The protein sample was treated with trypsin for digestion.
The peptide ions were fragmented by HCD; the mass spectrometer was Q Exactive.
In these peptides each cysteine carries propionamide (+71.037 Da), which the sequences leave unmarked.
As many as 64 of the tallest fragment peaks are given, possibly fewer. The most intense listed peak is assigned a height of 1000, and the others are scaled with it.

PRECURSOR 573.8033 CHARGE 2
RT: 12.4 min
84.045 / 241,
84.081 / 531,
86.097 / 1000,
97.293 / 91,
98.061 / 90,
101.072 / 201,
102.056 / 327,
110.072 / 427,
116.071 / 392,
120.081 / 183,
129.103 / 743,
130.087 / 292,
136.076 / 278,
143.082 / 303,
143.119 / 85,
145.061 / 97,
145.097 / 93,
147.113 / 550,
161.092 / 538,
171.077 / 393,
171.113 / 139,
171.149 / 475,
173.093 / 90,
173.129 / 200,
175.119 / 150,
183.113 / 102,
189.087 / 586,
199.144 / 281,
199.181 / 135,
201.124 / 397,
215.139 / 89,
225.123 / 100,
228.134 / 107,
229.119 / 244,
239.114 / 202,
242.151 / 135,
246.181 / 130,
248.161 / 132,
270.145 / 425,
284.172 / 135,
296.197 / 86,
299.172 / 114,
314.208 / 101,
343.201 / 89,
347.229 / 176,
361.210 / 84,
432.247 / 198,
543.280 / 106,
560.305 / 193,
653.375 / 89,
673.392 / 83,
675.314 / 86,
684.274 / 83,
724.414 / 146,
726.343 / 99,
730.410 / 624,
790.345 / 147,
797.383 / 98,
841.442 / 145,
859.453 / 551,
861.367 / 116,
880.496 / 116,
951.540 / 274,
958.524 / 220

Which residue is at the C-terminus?
Lysine, i.e. K.

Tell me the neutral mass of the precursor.
The calculation (m/z − 1.00728) × 2 returns 1145.592 Da.

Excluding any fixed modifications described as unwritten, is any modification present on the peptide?
Yes, list formylation on S9.

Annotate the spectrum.
147.113 -> y1+ | 246.181 -> y2+ | 361.210 -> y3+ | 432.247 -> y4+ | 560.305 -> y5+ | 673.392 -> y6+ | 730.410 -> y7+ | 859.453 -> y8+ | 958.524 -> y9+ | 189.087 -> b2+ | 129.103 -> y1-H2O+ | 130.087 -> y1-NH3+ | 343.201 -> y3-H2O+ | 543.280 -> y5-NH3+ | 841.442 -> y8-H2O+ | 171.077 -> b2-H2O+ | 270.145 -> b3-H2O+ | 161.092 -> a2+ | 143.119 -> int GI-CO | 171.113 -> int GI | 173.129 -> int TV-CO | 183.113 -> int TV-H2O | 201.124 -> int TV | 229.119 -> int VE | 242.151 -> int IQ | 299.172 -> int GIQ | 84.045 -> immonium E-H2O | 84.081 -> immonium K-NH3 | 86.097 -> immonium L/I | 101.072 -> immonium Q | 102.056 -> immonium E

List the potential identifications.
#1 STVEGIQAS(+27.99)VK - high

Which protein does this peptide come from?
Vinculin (VCL, P18206), residues 656 to 666.

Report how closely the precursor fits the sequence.
Computed m/z 573.8037, giving -0.7 ppm error.